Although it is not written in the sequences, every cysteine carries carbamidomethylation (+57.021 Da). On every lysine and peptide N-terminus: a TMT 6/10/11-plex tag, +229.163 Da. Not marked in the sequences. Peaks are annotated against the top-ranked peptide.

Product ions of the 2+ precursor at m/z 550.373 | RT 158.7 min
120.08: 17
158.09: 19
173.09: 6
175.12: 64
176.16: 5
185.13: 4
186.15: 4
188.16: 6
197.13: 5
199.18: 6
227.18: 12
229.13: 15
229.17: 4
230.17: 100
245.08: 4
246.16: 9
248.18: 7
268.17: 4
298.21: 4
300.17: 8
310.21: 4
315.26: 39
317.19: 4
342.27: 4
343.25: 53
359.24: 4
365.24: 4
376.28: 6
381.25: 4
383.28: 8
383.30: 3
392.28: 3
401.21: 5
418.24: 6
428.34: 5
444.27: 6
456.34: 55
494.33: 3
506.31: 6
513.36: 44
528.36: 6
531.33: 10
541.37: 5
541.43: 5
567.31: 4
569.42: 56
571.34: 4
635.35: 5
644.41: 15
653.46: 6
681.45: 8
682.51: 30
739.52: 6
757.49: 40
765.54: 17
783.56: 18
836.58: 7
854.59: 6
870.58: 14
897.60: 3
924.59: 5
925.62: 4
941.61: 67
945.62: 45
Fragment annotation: {"y1-NH3": 158.09, "TA internal": 173.09, "y1": 175.12, "LL-CO internal": 199.18, "LL internal": 227.18, "y2-NH3": 229.13, "whole tag": 230.17, "y2": 246.16, "y3-NH3": 300.17, "a1": 315.26, "y3": 317.19, "b1": 343.25, "y4-NH3": 401.21, "y4": 418.24, "a2": 428.34, "b2": 456.34, "y5": 531.33, "precursor-H2O 2+": 541.37, "a3": 541.43, "b3": 569.42, "y6": 644.41, "b4": 682.51, "y7": 757.49, "b5-H2O": 765.54, "b5": 783.56, "b6-H2O": 836.58, "b6": 854.59, "b7": 925.62}
Possible peptides:
1) ILLLTAAR (99%)
Mods: only the fixed ones
Molecular formula: C48[13C]4H95N12[15N]O12
Calculated mass: 1098.7328 Da
Intensity explained: 65%
Backbone bonds with an ion: 7 of 7
Protein's organism: Homo sapiens
Precursor neutral mass: 1098.731 Da
Cleavage: one end was not made by the enzyme
Stretches of unproven order: none

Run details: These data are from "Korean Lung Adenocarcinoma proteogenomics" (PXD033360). The specimen is from Homo sapiens. Sample conditions: material: lung tissue; clinical group: never-smoker lung adenocarcinoma without EGFR or ALK alteration; extract: tryptic peptides, high-pH reversed-phase fraction, global proteome; fraction: 14. The protease here was trypsin. Instrument: Q Exactive; fragmentation: HCD.